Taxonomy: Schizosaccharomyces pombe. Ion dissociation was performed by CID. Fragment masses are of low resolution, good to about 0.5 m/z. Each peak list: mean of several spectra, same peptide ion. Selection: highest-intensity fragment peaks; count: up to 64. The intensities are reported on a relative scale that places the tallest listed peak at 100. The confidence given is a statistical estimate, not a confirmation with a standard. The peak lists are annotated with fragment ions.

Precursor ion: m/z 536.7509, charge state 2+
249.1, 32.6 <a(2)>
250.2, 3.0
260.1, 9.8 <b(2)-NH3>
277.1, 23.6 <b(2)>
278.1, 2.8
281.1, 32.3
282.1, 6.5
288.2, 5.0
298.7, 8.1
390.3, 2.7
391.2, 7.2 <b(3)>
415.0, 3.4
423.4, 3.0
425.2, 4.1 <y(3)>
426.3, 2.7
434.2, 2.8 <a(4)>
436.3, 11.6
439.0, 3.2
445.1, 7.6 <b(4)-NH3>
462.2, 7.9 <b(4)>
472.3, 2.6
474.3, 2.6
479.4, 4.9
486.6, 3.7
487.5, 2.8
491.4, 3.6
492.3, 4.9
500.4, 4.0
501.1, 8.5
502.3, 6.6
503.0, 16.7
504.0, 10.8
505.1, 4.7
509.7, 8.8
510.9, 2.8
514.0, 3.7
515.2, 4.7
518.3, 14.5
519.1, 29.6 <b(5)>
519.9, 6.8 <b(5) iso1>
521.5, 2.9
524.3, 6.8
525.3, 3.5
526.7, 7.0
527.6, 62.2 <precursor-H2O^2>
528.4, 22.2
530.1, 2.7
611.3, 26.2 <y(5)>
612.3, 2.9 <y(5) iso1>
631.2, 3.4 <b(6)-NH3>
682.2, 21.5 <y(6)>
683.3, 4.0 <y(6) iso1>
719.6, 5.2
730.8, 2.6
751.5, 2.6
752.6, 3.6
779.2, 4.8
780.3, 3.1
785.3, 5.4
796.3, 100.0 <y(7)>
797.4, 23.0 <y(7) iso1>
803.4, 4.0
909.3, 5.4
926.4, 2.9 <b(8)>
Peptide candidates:
1. YLNAGEYDK | very strong, 99%
PTMs: none | Explained intensity: 58% | Bond coverage: 6 of 8